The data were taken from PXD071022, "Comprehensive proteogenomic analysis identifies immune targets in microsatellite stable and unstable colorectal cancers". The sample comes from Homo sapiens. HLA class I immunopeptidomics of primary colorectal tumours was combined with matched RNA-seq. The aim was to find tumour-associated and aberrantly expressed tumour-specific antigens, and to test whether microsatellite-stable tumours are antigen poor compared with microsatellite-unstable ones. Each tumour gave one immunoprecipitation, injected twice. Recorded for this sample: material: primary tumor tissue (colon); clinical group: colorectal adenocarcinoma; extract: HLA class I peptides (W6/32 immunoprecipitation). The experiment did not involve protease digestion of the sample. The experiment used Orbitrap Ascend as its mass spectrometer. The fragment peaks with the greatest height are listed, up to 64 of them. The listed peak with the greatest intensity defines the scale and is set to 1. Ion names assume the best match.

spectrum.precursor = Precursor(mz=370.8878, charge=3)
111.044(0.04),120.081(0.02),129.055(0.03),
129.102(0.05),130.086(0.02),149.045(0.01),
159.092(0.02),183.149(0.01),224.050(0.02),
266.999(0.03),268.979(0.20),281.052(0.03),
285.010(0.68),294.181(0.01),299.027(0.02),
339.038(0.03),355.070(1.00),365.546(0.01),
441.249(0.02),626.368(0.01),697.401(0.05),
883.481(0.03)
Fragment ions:
120.081	Imm-F
129.102	y1-H2O+
130.086	y1-NH3+
159.092	Imm-W
294.181	y2+
441.249	y3+
626.368	y5+
697.401	y6+
883.481	y7+
Match: KVWAGKFFK
Confidence: 90%
Also possible: none in contention
Modifications: none
Error: +2.7 ppm
Explained intensity: 10%
Species: Homo sapiens
Neutral mass: 1109.642 Da
Order not fixed by the main ion series: K1-V2, G5-K6, F8-K9